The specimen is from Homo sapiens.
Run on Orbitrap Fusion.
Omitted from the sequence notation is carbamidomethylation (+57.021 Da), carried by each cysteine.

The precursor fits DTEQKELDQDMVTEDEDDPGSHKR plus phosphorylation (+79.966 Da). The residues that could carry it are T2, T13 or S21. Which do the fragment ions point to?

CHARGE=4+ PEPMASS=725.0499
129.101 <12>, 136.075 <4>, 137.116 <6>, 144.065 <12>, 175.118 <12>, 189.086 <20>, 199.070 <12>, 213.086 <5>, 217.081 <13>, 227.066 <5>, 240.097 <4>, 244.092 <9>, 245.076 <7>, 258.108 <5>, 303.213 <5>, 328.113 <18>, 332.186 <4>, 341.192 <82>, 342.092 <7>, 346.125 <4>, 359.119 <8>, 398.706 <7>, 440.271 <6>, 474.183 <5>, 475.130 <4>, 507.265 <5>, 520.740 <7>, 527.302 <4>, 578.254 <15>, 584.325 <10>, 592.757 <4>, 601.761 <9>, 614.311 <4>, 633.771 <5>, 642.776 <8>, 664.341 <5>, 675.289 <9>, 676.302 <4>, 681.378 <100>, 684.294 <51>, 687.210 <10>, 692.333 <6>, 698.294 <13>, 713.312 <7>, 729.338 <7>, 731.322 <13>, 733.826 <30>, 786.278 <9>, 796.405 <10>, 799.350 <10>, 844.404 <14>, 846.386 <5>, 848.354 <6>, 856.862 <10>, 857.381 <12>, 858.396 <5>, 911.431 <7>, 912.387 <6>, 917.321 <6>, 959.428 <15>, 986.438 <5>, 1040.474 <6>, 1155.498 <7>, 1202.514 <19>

The modification resides on T13; written in full, DTEQKELDQDMVT[Phospho]EDEDDPGSHKR. ion(s): y6++ at 341.192, y10++ at 578.254 and y6 at 681.378 | fits: T13 | does not fit: S21. b7 at 844.404, b8 at 959.428 and b10 at 1202.514 can be explained by T13 but not by T2.

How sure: almost certain
Annotation: 175.118 y1; 189.086 a2; 199.070 b2-H2O; 213.086 int. DP; 217.081 b2; 227.066 int. ED-H2O; 240.097 int. EQ-H2O; 244.092 int. DQ; 245.076 int. ED; 258.108 int. EQ; 303.213 y2; 328.113 b3-H2O; 332.186 y6-H2O++; 341.192 y6++; 346.125 b3; 359.119 int. DQD; 398.706 y7++; 440.271 y3; 474.183 b4; 475.130 int. DEDD; 507.265 int. PGSHK; 520.740 y9++; 527.302 y4; 578.254 y10++; 584.325 y5; 592.757 b10-H2O++; 601.761 b10++; 633.771 y11-H2O++; 642.776 y11++; 681.378 y6; 684.294 y12-H3PO4++; 713.312 b6-H2O; 731.322 b6; 733.826 y13-H3PO4++; 796.405 y7; 799.350 y14-H3PO4++; 844.404 b7; 856.862 y15-H3PO4++; 911.431 y8; 959.428 b8; 1040.474 y9; 1155.498 y10; 1202.514 b10